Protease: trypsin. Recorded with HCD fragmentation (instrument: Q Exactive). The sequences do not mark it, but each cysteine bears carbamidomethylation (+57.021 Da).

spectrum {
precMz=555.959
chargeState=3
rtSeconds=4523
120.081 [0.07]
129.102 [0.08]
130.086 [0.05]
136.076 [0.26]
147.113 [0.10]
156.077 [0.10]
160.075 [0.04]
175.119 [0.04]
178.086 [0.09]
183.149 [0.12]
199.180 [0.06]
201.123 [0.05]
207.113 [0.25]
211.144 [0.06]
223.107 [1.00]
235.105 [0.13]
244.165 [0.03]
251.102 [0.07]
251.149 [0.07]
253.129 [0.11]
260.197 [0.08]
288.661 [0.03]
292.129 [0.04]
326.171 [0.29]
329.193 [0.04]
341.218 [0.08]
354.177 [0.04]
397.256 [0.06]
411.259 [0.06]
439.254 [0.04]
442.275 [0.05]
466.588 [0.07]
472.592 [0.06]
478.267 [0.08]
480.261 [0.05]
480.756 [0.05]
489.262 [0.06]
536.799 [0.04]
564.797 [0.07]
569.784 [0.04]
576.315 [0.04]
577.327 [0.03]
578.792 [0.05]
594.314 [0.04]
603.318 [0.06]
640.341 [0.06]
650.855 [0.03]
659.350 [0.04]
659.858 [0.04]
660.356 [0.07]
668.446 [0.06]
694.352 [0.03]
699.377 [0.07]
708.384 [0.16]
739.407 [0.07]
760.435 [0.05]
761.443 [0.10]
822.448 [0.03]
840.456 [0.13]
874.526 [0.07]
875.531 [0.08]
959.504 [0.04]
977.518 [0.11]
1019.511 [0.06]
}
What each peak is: none made
Best hit: no reliable match